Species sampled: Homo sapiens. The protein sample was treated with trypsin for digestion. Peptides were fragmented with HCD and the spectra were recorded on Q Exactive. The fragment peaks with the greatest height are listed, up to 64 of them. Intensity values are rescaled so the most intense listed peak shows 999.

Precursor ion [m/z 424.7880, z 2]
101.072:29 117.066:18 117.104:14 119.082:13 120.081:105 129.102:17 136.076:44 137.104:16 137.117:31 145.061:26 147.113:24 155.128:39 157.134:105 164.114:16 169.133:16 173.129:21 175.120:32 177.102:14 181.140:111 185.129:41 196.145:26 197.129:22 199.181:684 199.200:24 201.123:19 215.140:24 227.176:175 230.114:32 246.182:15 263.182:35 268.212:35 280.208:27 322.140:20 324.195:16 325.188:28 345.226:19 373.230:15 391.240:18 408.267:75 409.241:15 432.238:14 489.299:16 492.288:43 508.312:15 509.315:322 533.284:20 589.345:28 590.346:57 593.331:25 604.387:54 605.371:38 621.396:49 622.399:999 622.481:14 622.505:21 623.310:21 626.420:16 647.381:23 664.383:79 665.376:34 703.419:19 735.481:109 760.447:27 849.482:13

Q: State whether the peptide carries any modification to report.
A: Yes. Modification entry: a heavy SILAC label on R7.

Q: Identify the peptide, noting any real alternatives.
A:
#1 LIITQVR[+6.0201], probability 85%
#2 LLLTQVR[+6.0201], probability 10%
These differ only by I and L, which have the same mass.

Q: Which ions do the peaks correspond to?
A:
imm Q: 101.072
y1-NH3+: 164.114
y1+: 181.140
int IT-H2O: 197.129
a2+: 199.181
int IT: 215.140
b2+: 227.176
int TQ: 230.114
y2-NH3+: 263.182
y2+: 280.208
y3-NH3+: 391.240
y3+: 408.267
y4-NH3+: 492.288
y4+: 509.315
y5-H2O+: 604.387
y5-NH3+: 605.371
y5+: 622.399
y6+: 735.481

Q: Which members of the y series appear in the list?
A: y1, y2, y3, y4, y5 and y6.